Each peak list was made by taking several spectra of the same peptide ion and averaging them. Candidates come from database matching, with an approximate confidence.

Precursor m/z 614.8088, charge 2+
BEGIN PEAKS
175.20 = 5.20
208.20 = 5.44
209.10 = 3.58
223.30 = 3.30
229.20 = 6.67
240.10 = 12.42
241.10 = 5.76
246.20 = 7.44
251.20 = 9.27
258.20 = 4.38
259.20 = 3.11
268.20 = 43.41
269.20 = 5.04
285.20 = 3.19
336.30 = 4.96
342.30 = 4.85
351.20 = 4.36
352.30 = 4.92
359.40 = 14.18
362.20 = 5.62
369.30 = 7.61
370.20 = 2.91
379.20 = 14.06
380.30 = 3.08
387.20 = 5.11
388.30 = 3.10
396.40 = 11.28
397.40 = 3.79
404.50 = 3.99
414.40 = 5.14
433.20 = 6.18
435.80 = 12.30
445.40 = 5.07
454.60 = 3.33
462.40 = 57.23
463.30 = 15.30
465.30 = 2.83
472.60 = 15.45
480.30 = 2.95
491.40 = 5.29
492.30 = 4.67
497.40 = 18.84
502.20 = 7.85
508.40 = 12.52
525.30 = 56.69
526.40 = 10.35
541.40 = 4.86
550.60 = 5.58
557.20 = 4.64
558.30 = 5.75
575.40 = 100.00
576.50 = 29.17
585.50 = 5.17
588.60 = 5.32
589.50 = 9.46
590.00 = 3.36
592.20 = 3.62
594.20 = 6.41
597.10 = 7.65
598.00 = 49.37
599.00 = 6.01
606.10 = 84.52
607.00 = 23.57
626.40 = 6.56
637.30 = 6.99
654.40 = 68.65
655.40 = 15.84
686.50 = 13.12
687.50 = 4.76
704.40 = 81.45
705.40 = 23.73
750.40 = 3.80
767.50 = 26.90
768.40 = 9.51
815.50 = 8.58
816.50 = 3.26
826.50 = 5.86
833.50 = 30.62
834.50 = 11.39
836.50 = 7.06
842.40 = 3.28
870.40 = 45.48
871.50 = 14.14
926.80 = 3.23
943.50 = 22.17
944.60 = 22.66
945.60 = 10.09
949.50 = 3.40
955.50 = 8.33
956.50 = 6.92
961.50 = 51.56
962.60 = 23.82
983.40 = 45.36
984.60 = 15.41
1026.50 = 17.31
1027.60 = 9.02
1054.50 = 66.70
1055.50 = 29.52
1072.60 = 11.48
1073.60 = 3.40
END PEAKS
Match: Q(-17.03)RQEELCLAR
Confidence: 99%
Elemental formula: C50H85N17O17S
Calculated monoisotopic mass: 1227.6030 Da
Explained intensity: 74%
Backbone bonds with an ion: 8 of 9
Residues the ladder does not order: Q1-R2
Identified fragments: 575.40 y5 | 606.10 p-H2O²⁺ | 704.40 y6 | 654.40 b5 | 1054.50 b9 | 462.40 y4 | 525.30 b4 | 961.50 y8 | 870.40 b7 | 983.40 b8 | 268.20 b2 | 833.50 y7 | 1055.50 b9 iso1 | 576.50 y5 iso1 | 767.50 b6 | 962.60 y8 iso1 | 705.40 y6 iso1 | 943.50 y8-H2O | 497.40 a4 | 655.40 b5 iso1 | 984.60 b8 iso1 | 463.30 y4 iso1 | 359.40 y3 | 871.50 b7 iso1 | 379.20 b3-NH3 | 508.40 b4-NH3 | 240.10 a2 | 435.80 b7²⁺ | 834.50 y7 iso1 | 396.40 b3 | 526.40 b4 iso1 | 768.40 b6 iso1 | 251.20 b2-NH3 | 815.50 y7-H2O | 955.50 a8 | 246.20 y2 | 637.30 b5-NH3 | 229.20 y2-NH3 | 175.20 y1 | 342.30 y3-NH3 | 750.40 b6-NH3 | 397.40 b3 iso1 | 842.40 a7 | 380.30 b3-NH3 iso1

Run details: Sample species: Homo sapiens. For these spectra the fragmentation method was CID. Low-resolution MS/MS; allow 0.5 m/z on fragment masses.